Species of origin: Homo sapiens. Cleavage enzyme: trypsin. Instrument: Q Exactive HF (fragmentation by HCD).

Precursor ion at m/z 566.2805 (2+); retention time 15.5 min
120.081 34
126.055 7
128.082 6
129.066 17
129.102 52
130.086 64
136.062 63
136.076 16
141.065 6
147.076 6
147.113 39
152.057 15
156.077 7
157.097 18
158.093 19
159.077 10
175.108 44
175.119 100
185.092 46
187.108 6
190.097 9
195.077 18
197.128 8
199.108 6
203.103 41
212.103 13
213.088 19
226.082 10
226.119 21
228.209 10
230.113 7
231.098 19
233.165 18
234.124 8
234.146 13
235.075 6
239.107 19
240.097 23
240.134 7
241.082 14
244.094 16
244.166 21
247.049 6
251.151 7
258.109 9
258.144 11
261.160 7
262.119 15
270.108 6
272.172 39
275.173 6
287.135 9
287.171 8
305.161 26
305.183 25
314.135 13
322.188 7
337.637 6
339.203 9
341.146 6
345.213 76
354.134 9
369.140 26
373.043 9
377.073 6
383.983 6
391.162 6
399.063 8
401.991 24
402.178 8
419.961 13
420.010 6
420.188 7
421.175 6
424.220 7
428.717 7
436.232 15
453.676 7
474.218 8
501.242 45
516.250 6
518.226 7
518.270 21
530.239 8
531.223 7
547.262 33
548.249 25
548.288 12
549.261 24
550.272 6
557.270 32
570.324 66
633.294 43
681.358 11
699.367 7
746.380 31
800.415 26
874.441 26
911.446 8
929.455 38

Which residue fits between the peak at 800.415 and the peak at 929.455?
Here the gap is 129.040, a match for glutamate (E) with its residue mass of 129.043.

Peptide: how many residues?
Residues: 10.

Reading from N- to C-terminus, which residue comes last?
Lysine (K)

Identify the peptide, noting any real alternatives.
1. TTETEPQPTK, probability 0.99

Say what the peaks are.
y1+ at 147.113; y3+ at 345.213; y5+ at 570.324; y6+ at 699.367; y7+ at 800.415; y8+ at 929.455; b2+ at 203.103; y1-H2O+ at 129.102; y1-NH3+ at 130.086; y6-H2O+ at 681.358; y8-H2O+ at 911.446; b2-H2O+ at 185.092; b3-H2O+ at 314.135; a2+ at 175.108; parent-H2O++ at 557.270; int. PQPT at 424.220

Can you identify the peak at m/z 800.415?
m/z 800.415 corresponds to y7+, i.e. the last 7 residues (TEPQPTK), charge 1+.